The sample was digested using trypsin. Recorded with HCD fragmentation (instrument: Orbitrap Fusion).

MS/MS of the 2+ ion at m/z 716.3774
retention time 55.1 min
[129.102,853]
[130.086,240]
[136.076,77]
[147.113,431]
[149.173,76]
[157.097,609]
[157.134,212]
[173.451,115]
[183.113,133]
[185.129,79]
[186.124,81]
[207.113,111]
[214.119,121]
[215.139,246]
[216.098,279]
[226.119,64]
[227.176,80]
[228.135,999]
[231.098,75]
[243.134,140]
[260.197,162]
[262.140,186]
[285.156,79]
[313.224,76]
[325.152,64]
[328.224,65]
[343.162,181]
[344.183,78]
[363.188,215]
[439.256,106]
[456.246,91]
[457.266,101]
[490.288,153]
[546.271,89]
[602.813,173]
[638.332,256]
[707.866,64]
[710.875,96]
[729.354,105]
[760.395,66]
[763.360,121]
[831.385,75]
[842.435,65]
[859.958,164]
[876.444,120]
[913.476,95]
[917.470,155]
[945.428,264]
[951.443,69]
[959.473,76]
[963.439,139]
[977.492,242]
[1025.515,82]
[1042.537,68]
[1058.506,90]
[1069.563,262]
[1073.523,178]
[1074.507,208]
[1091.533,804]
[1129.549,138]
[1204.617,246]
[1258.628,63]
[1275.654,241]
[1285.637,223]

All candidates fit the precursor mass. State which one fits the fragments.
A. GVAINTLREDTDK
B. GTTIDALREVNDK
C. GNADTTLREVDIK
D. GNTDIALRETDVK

A fits best. Tally of matched b and y ions: 16 for A, 4 for B, 3 for C and 2 for D.

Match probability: 99%
Annotation: 129.10 [a2], 130.09 [y1-NH3], 147.11 [y1], 157.10 [b2], 157.13 [internal AI-CO], 185.13 [internal AI], 215.14 [internal TL], 216.10 [internal NT], 228.14 [b3], 262.14 [y2], 363.19 [y3], 546.27 [y9 2+], 602.81 [y10 2+], 638.33 [y11 2+], 707.87 [precursor-NH3 2+], 763.36 [y6], 876.44 [y7], 959.47 [y8-H2O], 977.49 [y8], 1069.56 [b10], 1073.52 [y9-H2O], 1074.51 [y9-NH3], 1091.53 [y9], 1204.62 [y10], 1258.63 [y11-NH3], 1275.65 [y11], 1285.64 [b12]